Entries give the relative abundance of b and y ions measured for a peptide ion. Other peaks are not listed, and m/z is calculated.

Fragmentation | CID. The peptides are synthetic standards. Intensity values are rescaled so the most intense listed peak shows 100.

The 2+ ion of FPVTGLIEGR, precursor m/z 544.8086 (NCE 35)
  232.1404 18 (y2)
  245.1284 23 (b2)
  344.1969 20 (b3)
  361.1830 14 (y3)
  373.2138 1 (y7^2+)
  422.7480 2 (y8^2+)
  445.2445 17 (b4)
  471.2744 82 (y9^2+)
  474.2671 26 (y4)
  502.2660 5 (b5)
  587.3511 15 (y5)
  615.3501 10 (b6)
  644.3726 65 (y6)
  728.4341 6 (b7)
  745.4203 100 (y7)
  844.4887 65 (y8)
  857.4767 15 (b8)
  941.5414 8 (y9)

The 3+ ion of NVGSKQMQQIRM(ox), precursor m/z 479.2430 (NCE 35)
  214.1186 6 (b2)
  563.2970 1 (y4)
  583.2944 2 (y9^2+)
  611.8052 100 (y10^2+)
  635.8379 2 (b11^2+)

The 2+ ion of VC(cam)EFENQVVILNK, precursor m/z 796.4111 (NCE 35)
  260.1064 7 (b2)
  261.1557 23 (y2)
  374.2398 75 (y3)
  389.1489 15 (b3)
  487.3239 100 (y4)
  536.2173 10 (b4)
  586.3923 48 (y5)
  602.3402 2 (y10^2+)
  665.2599 18 (b5)
  666.8615 8 (y11^2+)
  685.4607 20 (y6)
  746.8768 13 (y12^2+)
  779.3029 19 (b6)
  813.5193 9 (y7)
  907.3615 14 (b7)
  927.5622 31 (y8)
  1006.4299 33 (b8)
  1056.6047 31 (y9)
  1105.4983 75 (b9)
  1203.6732 38 (y10)
  1218.5823 81 (b10)
  1331.6664 49 (b11)
  1332.7158 62 (y11)
  1445.7094 9 (b12)

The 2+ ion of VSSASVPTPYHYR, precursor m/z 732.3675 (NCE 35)
  338.1823 2 (y2)
  432.2089 2 (b5)
  467.2325 3 (y7^2+)
  475.2412 3 (y3)
  531.2773 6 (b6)
  560.2827 3 (y9^2+)
  595.8013 2 (y10^2+)
  638.3045 1 (y4)
  639.3173 6 (y11^2+)
  645.3117 2 (b12^2+)
  682.8333 5 (y12^2+)
  836.4050 2 (y6)
  933.4577 100 (y7)
  1032.5261 4 (y8)
  1119.5582 4 (y9)
  1126.5527 2 (b11)
  1289.6161 1 (b12)

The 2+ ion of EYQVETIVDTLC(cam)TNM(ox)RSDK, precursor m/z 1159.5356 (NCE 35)
  421.1718 9 (b3)
  505.2729 4 (y4)
  520.2402 4 (b4)
  649.2828 9 (b5)
  678.7977 9 (y11^2+)
  750.3304 13 (b6)
  766.3512 9 (y6)
  835.3978 13 (y14^2+)
  863.4146 13 (b7)
  867.3989 9 (y7)
  899.9191 9 (y15^2+)
  949.4533 17 (y16^2+)
  962.4829 17 (b8)
  1013.4826 17 (y17^2+)
  1027.4296 35 (y8)
  1028.9694 17 (b17^2+)
  1077.5099 22 (b9)
  1086.4828 9 (b18^2+)
  1140.5135 13 (y9)
  1178.5576 22 (b10)
  1241.5613 100 (y10)
  1356.5883 43 (y11)
  1455.6566 52 (y12)
  1568.7407 17 (y13)
  1669.7883 17 (y14)
  1798.8309 9 (y15)

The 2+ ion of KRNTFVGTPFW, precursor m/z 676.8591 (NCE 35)
  205.0972 12 (y1)
  285.2033 3 (b2)
  352.1656 22 (y2)
  373.7190 1 (b6^2+)
  399.2463 2 (b3)
  449.2183 100 (y3)
  452.7536 4 (b8^2+)
  500.2939 4 (b4)
  501.2800 9 (b9^2+)
  550.2660 9 (y4)
  574.8142 94 (b10^2+)
  607.2875 11 (y5)
  612.8116 3 (y10^2+)
  647.3624 20 (b5)
  706.3559 8 (y6)
  746.4308 73 (b6)
  803.4523 18 (b7)
  853.4243 7 (y7)
  904.4999 87 (b8)
  1001.5527 2 (b9)
  1148.6211 41 (b10)
  1224.6160 5 (y10)

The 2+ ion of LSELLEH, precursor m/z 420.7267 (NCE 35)
  156.0768 5 (y1)
  201.1234 38 (b2)
  285.1194 9 (y2)
  320.6687 2 (y5^2+)
  330.1660 13 (b3)
  364.1847 9 (y6^2+)
  398.2034 30 (y3)
  443.2500 9 (b4)
  511.2875 32 (y4)
  556.3341 6 (b5)
  640.3301 100 (y5)
  685.3767 2 (b6)
  727.3621 37 (y6)

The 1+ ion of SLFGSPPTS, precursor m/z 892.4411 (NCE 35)
  304.1503 4 (y3)
  401.2031 100 (y4)
  488.2351 3 (y5)
  545.2566 4 (y6)
  589.2980 3 (b6)
  692.3250 10 (y7)
  787.3985 12 (b8)

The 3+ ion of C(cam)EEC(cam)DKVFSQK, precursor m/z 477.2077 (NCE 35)
  147.1128 3 (y1)
  181.6053 4 (y3^2+)
  255.1396 6 (y4^2+)
  275.1714 1 (y2)
  290.0805 16 (b2)
  304.6738 6 (y5^2+)
  362.2034 20 (y3)
  368.7213 15 (y6^2+)
  411.6415 3 (b6^2+)
  419.1231 7 (b3)
  426.2347 6 (y7^2+)
  461.1757 9 (b7^2+)
  506.2500 29 (y8^2+)
  509.2718 71 (y4)
  534.7099 3 (b8^2+)
  570.7713 100 (y9^2+)
  578.2259 3 (b9^2+)
  579.1537 4 (b4)
  608.3402 25 (y5)
  635.2926 22 (y10^2+)
  642.2552 7 (b10^2+)
  694.1807 12 (b5)
  736.4352 2 (y6)
  822.2757 9 (b6)
  921.3441 3 (b7)
  1068.4125 2 (b8)

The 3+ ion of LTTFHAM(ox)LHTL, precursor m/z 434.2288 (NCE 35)
  215.1390 10 (b2)
  419.7156 3 (y7^2+)
  493.2498 4 (y8^2+)
  534.7684 17 (b9^2+)
  543.7737 100 (y9^2+)
  585.2922 14 (b10^2+)
  594.2975 45 (y10^2+)
  600.3140 13 (b5)